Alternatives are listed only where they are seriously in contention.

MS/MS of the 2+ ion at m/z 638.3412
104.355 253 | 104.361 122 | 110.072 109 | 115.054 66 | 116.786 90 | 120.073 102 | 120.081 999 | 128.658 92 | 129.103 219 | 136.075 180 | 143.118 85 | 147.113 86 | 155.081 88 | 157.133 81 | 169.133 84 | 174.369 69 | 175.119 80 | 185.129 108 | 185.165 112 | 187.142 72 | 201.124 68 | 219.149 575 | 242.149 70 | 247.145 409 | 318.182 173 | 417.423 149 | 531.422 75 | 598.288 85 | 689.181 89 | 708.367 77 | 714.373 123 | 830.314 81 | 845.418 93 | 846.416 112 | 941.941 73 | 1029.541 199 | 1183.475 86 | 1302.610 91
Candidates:
1. FVALMGDLQGPK (90%)
Mods: none
Formula: C58H94N14O16S
Monoisotopic mass: 1274.6693 Da
Precursor error: -1.1 ppm
Share of listed intensity explained: 56%
Bonds covered: 5 of 11
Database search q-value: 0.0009
Protein match: Pyruvate kinase (pyk, A0ABR4RAY0)
Residues: 63-74
Order not shown by the fragments: F1-V2, G6-P11
Fragment matches: 147.113 = y1, 714.373 = y7, 845.418 = y8, 1029.541 = y10, 247.145 = b2, 318.182 = b3, 129.103 = y1-H2O, 219.149 = a2, 155.081 = GP internal, 157.133 = AL-CO internal, 185.129 = AL internal, 242.149 = LQ internal, 120.081 = immonium F

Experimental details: Source species: Bordetella bronchiseptica. Experimental condition: material: cells; medium: Stainer-Scholte medium. Protease used: trypsin. For these measurements the instrument was Q Exactive.